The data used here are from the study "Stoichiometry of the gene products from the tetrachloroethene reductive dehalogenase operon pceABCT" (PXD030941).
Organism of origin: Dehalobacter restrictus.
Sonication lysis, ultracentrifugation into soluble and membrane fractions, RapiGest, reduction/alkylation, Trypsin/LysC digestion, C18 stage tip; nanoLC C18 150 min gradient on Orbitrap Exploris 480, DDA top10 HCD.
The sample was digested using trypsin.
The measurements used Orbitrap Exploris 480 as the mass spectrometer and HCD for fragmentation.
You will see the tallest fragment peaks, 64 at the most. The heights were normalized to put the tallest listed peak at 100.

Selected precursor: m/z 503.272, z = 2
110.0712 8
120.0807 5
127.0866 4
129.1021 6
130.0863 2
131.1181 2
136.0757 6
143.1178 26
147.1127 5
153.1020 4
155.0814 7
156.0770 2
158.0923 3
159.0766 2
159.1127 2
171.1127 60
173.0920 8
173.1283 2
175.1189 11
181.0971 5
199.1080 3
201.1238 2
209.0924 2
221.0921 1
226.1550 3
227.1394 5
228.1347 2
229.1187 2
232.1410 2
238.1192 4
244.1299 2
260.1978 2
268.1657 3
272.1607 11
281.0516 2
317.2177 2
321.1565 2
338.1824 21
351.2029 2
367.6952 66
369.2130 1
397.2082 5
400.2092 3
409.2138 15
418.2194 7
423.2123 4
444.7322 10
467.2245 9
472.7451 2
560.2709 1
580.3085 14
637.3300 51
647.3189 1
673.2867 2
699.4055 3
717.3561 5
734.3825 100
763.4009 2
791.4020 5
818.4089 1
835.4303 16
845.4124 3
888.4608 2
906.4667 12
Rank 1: VATPGLEYR [99%]
Calculated monoisotopic mass: 1004.5291 Da
Share of listed intensity explained: 85%
Backbone bonds with an ion: 8 of 8
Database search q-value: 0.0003
Species: Dehalobacter restrictus
Neutral mass: 1004.529 Da
Matched peaks:
  175.12 y1
  338.18 y2
  467.22 y3
  580.31 y4
  637.33 y5
  734.38 y6
  367.70 y6^2
  835.43 y7
  418.22 y7^2
  906.47 y8
  171.11 b2
  272.16 b3
  369.21 b4
  158.09 y1-NH3
  321.16 y2-NH3
  717.36 y6-NH3
  818.41 y7-NH3
  409.21 y7-H2O^2
  888.46 y8-H2O
  444.73 y8-H2O^2
  153.10 b2-H2O
  351.20 b4-H2O
  143.12 a2
  127.09 int(PG-CO)
  155.08 int(PG)
  173.09 int(AT)
  181.10 int(TP-H2O)
  199.11 int(TP)
  268.17 int(PGL)
  397.21 int(PGLE)
  560.27 int(PGLEY)
  136.08 imm. Y